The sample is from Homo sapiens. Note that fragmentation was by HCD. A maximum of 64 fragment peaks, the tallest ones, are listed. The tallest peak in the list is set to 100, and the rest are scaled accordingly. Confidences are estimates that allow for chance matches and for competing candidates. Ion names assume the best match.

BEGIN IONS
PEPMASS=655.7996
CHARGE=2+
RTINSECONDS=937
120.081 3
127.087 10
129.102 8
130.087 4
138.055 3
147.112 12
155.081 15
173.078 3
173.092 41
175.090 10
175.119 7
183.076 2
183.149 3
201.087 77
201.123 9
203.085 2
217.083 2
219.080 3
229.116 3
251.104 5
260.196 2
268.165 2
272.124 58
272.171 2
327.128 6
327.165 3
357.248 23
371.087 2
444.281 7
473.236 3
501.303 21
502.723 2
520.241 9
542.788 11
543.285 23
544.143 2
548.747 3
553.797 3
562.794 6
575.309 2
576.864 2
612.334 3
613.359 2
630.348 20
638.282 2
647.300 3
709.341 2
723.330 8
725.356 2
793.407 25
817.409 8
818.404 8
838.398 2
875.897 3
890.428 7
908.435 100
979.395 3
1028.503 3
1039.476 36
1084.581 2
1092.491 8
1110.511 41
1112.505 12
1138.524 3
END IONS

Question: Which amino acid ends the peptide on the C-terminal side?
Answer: K (lysine).

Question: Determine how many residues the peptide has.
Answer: The peptide has 12 residues.

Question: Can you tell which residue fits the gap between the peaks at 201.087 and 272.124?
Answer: Measured gap 71.037 versus residue mass 71.037: a match to alanine (A).

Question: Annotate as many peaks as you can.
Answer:
147.112 → y1
260.196 → y2
357.248 → y3
444.281 → y4
501.303 → y5
630.348 → y6
793.407 → y7
908.435 → y8
1039.476 → y9
520.241 → y9²⁺
1110.511 → y10
201.087 → b2
272.124 → b3
129.102 → y1-H2O
130.087 → y1-NH3
612.334 → y6-H2O
890.428 → y8-H2O
1092.491 → y10-H2O
183.076 → b2-H2O
173.092 → a2
175.090 → internal AM-CO
203.085 → internal AM

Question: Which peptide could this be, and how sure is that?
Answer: AEAMN[Deamidated]YEGSPIK 99%

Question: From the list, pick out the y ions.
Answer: y1, y2, y3, y4, y5, y6, y7, y8, y9 and y10.

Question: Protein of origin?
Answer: Nucleophosmin (NPM1, P06748), residues 62 to 73.

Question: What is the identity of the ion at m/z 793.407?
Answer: The ion y7 gives the peak at m/z 793.407; it corresponds to the last 7 residues (YEGSPIK), charge 1+.

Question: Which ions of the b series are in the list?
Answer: b2 and b3.